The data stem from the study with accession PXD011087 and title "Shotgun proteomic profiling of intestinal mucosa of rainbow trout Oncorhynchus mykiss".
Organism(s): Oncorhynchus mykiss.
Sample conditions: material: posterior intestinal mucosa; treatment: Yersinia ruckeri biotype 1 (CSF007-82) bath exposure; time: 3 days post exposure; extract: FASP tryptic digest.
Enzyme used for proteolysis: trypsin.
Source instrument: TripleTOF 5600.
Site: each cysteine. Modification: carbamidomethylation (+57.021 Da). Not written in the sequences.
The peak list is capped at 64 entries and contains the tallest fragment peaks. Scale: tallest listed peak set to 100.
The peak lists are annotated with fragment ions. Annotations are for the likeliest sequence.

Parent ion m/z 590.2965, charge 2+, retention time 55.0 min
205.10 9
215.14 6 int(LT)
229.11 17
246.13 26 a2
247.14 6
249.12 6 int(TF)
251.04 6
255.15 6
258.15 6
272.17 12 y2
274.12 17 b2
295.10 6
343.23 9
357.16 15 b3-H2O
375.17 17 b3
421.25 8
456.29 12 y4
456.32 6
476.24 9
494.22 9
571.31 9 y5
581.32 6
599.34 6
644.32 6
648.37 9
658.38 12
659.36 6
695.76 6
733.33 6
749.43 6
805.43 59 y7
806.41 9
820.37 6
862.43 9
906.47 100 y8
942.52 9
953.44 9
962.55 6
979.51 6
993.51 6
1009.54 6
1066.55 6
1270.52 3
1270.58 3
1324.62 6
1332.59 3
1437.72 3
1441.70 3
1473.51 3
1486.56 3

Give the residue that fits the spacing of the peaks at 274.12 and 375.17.
The gap is 101.05, which matches threonine (T), residue mass 101.05.

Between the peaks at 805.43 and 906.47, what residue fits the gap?
Observed difference: 101.04. Matching residue: threonine (T). Residue mass: 101.05.

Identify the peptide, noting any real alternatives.
CLTFSDIAPR
Conf.: 0.98

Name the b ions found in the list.
b2 and b3.

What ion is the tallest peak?
The signal at m/z 906.47 corresponds to y8, namely the last 8 residues (TFSDIAPR), charge 1+.

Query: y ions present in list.
y2, y4, y5, y7 and y8.